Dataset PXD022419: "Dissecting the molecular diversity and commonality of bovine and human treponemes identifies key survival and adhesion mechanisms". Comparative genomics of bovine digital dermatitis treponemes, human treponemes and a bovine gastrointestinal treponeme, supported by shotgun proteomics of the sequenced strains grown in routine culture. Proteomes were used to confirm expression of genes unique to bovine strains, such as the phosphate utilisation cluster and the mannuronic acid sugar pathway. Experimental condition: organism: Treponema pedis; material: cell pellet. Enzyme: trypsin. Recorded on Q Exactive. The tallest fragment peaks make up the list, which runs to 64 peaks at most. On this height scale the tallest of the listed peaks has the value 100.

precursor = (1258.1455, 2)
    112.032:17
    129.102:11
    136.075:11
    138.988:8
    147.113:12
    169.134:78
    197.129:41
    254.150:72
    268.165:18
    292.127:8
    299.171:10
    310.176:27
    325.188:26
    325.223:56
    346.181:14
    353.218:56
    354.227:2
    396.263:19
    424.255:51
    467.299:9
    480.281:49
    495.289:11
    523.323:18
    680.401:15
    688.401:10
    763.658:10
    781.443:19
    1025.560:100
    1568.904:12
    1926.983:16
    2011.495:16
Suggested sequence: VAPVGVAAETEGDFFPFTSIGLYK
Probability: 90%
Next best: none in contention
PTMs: none
Precursor mass error: +3.3 ppm
Share of listed intensity explained: 64%
Bonds covered: 9 of 23
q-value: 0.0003
Protein: Signal peptide peptidase SppA (sppA, S5ZZ90)
Protein positions: 67-90
Stretches of unproven order: V1-P3, V4-G5, A7-F15, P16-F17, S19-I20, G21-L22
Marked peaks: [(147.113, "y(1)"), (310.176, "y(2)"), (480.281, "y(4)"), (680.401, "y(6)"), (781.443, "y(7)"), (1025.560, "y(9)"), (268.165, "b(3)"), (424.255, "b(5)"), (523.323, "b(6)"), (129.102, "y(1)-H2O"), (396.263, "a(5)"), (254.150, "int. PVG"), (299.171, "int. GVAA"), (325.188, "int. APVG"), (353.218, "int. PVGV"), (495.289, "int. PVGVAA"), (136.075, "immonium Y")]